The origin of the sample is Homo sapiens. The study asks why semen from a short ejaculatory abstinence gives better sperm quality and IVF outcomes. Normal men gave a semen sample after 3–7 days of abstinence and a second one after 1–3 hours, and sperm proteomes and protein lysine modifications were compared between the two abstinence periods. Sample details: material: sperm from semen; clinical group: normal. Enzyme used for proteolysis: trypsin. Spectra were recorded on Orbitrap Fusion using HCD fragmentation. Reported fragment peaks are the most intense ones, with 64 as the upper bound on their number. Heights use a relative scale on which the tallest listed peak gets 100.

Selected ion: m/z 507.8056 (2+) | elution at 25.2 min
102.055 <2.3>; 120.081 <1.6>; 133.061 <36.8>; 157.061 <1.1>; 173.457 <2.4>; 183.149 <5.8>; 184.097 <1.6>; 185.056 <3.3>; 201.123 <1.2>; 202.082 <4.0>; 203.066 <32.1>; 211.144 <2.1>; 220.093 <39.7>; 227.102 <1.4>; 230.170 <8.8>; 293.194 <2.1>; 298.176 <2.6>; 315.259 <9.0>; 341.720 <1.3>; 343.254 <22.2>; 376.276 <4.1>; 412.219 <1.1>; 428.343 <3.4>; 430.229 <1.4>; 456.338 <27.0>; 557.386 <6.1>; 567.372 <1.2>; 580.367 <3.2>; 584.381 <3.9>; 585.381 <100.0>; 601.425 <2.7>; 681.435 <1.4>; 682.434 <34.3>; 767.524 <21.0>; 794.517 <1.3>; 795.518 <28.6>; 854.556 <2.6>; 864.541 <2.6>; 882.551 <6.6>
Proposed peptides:
  (+229.16)-IIEPISN	0.99
Elemental formula: C43[13C]4H80N9[15N]O14
Error: +0.6 ppm
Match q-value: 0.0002
Protein match: Epididymal secretory protein E3-alpha (EDDM3A, Q14507)
Location: 141-147
Assignments:
  585.381 b3
  220.093 y2
  133.061 y1
  682.434 b4
  203.066 y2-NH3
  795.518 b5
  456.338 b2
  343.254 b1
  767.524 a5
  315.259 a1
  230.170 intact tag
  882.551 b6
  557.386 a3
  183.149 int. PI-CO
  202.082 y2-H2O
  428.343 a2
  298.176 int. PIS
  864.541 b6-H2O
  854.556 a6
  102.055 Imm-E
  211.144 int. PI
  227.102 int. EP
  430.229 y4
  567.372 b3-H2O
  201.123 int. IS
  412.219 y4-H2O